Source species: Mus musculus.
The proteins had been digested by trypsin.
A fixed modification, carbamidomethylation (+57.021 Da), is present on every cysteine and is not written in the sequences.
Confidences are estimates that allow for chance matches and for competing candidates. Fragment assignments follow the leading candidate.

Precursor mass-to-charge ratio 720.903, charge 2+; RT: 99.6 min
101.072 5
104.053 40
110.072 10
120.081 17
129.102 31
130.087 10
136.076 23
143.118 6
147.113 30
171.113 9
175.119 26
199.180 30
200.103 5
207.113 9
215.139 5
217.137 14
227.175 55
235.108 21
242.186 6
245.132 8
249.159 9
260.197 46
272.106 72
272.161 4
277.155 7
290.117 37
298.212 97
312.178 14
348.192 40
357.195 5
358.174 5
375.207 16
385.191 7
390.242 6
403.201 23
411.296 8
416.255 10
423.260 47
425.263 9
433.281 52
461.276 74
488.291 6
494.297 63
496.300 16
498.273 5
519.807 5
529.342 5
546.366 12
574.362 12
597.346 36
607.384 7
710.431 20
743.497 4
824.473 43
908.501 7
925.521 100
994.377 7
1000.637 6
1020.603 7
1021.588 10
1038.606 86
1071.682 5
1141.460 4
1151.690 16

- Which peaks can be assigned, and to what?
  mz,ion
175.119,y_1
312.178,y_2
425.263,y_3
496.300,y_4
597.346,y_5
710.431,y_6
824.473,y_7
925.521,y_8
1038.606,y_9
519.807,y_9^2+
1151.690,y_10
290.117,b_3
403.201,b_4
908.501,y_8-NH3
1020.603,y_9-H2O
1021.588,y_9-NH3
272.106,b_3-H2O
385.191,b_4-H2O
498.273,b_5-H2O
375.207,a_4
199.180,internal-IL-CO
215.139,internal-LT
217.137,internal-MI-CO
227.175,internal-IL
245.132,internal-MI
104.053,Imm-M
110.072,Imm-H

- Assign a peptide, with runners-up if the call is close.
  GTMILTNLTALHR
Est. probability: 99%

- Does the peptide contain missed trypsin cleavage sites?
  Missed cleavages: none.